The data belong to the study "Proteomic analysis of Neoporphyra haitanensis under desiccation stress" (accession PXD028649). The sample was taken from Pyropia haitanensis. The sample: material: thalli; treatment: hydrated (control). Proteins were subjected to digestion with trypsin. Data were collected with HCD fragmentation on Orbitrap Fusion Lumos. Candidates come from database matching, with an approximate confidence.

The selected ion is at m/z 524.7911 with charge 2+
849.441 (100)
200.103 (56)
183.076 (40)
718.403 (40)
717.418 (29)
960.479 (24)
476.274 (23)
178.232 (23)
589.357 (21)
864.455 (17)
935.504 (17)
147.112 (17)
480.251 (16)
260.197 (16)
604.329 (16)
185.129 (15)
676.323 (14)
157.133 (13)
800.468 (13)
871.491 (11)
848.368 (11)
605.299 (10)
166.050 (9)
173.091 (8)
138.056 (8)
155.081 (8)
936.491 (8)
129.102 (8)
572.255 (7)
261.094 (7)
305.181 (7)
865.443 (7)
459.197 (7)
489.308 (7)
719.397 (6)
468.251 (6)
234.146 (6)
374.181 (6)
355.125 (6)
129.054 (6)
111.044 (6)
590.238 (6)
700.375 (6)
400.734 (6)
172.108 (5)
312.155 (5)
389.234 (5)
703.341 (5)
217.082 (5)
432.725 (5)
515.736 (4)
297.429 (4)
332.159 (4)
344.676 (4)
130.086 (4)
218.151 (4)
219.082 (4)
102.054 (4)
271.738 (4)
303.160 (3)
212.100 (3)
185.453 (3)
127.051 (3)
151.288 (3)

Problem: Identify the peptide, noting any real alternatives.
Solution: IAM(+15.99)LDAIASK
Match confidence: 0.99

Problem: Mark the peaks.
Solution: 147.112 = y1 +K; 234.146 = y2 +S; 305.181 = y3 +A; 489.308 = y5 +AI; 604.329 = y6 +D; 717.418 = y7 +L; 864.455 = y8 +M(+15.99); 432.725 = y8^2+; 935.504 = y9 +A; 468.251 = y9^2+; 185.129 = b2 +IA; 332.159 = b3 +M(+15.99); 129.102 = y1-H2O; 130.086 = y1-NH3; 700.375 = y7-NH3; 400.734 = y8-CH4SO^2+; 871.491 = y9-CH4SO; 157.133 = a2
Probable second peptide in the scan: AQMELSEIK, 2+, precursor 524.77. Ions: 200.103 = b2; 260.197 = y2; 476.274 = y4; 589.357 = y5; 718.403 = y6; 849.441 = y7